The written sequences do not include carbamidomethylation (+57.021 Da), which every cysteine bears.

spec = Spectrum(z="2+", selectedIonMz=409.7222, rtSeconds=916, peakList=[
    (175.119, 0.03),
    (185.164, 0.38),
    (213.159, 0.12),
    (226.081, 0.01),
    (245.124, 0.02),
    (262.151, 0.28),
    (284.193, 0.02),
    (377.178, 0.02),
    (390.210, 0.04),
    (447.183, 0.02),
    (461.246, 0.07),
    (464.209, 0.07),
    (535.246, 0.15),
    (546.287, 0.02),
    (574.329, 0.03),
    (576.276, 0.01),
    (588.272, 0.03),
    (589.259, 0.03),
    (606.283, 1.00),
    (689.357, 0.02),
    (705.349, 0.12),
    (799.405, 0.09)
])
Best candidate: LVAASDSR
Confidence in the match: confident, 99%
Lower-ranked matches: none
Modifications: none
Error: +0.6 ppm
Order not fixed by the main ion series: none
Peak assignments: y1 175.119, y2 262.151, y3 377.178, y4 464.209, y5 535.246, y6 606.283, y7 705.349, b2 213.159, b3 284.193, y2-NH3 245.124, y4-NH3 447.183, y6-H2O 588.272, y6-NH3 589.259, a2 185.164

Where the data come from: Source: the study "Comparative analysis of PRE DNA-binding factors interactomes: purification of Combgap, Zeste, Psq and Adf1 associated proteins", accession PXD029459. The sample under study is from Drosophila melanogaster. Sample conditions: strain: S2 cells; material: nuclear extract; extract: immunoprecipitation eluate. Proteins were proteolysed with trypsin. For these measurements the instrument was Orbitrap Fusion Lumos.